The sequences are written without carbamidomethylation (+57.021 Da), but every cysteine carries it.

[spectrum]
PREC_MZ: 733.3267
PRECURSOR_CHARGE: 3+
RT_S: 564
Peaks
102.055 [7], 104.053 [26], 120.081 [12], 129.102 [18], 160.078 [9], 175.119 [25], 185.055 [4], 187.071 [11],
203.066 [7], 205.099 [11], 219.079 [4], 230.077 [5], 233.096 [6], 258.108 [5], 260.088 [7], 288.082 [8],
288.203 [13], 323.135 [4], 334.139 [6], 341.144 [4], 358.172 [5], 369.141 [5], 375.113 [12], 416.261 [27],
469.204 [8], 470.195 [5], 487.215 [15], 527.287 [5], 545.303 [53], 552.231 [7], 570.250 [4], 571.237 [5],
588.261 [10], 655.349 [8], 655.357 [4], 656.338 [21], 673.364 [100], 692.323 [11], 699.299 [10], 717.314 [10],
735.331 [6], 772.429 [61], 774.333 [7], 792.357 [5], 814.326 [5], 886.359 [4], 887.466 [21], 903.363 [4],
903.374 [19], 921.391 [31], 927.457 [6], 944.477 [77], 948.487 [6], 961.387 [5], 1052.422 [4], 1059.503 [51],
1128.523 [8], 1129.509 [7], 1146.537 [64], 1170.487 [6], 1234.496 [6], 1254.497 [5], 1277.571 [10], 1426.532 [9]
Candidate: DNKETFGEMSDGDVQEQLR - firm, 99%
Modifications: none | Formula: C89H140N26O37S | Precursor error: -0.5 ppm | Matched intensity: 88% | Neutral mass: 2196.958 Da | Order taken from the database: D1-N2
Fragment assignments: E immonium 102.06, M immonium 104.05, F immonium 120.08, y1 175.12, internal-SD-H2O 185.06, internal-GE 187.07, internal-SD 203.07, internal-FG 205.10, internal-MS 219.08, b2 230.08, internal-QE 258.11, internal-SDG 260.09, internal-DGD 288.08, y2 288.20, internal-FGE 334.14, b3-NH3 341.14, b3 358.17, internal-SDGD 375.11, y3 416.26, b4-H2O 469.20, b4 487.22, y4-H2O 527.29, y4 545.30, b5-H2O 570.25, b5-NH3 571.24, b5 588.26, y5-H2O 655.35, y5-NH3 656.34, y5 673.36, b6-H2O 717.31, b6 735.33, y6 772.43, b7-H2O 774.33, b7 792.36, y7 887.47, b8-H2O 903.37, b8 921.39, y8-NH3 927.46, y8 944.48, b9 1052.42, y9 1059.50, y10-H2O 1128.52, y10-NH3 1129.51, y10 1146.54, b11 1254.50, y11 1277.57, b13 1426.53
Probable second peptide in the scan: MTGSEFDFEEM[Oxidation]K [z=2] - b2 233.10, y4 552.23, y5 699.30, y6 814.33, y10 1234.50

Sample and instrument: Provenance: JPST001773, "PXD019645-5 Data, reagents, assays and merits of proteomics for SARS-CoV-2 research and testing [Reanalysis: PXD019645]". The protease used was trypsin. What were the spectra measured on? Orbitrap Fusion Lumos.